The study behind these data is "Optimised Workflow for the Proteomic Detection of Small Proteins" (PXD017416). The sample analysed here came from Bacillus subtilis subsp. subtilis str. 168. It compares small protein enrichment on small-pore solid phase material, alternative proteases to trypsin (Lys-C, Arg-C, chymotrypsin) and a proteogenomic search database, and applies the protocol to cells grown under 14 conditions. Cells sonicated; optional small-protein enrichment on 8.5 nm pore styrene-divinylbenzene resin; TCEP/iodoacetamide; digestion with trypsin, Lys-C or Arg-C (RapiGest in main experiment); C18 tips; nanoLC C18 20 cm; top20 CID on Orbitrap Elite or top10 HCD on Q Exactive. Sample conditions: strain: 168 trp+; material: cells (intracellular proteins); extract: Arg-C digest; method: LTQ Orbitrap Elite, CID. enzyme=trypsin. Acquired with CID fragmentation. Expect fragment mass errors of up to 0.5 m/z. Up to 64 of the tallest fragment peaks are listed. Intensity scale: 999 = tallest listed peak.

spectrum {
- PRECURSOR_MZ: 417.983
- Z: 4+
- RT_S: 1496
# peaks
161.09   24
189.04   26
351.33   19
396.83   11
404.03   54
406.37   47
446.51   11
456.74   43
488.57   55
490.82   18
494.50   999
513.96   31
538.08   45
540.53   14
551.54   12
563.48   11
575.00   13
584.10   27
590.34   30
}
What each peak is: y3 404.03, y5 590.34, y9^2 513.96, y12^3 456.74, y13^3 494.50, y14^3 538.08, b2 189.04, b11^2 584.10, a2 161.09
Matches:
1. GMINKVSHLVSVKEQ - 99%
Share of listed intensity explained: 86%
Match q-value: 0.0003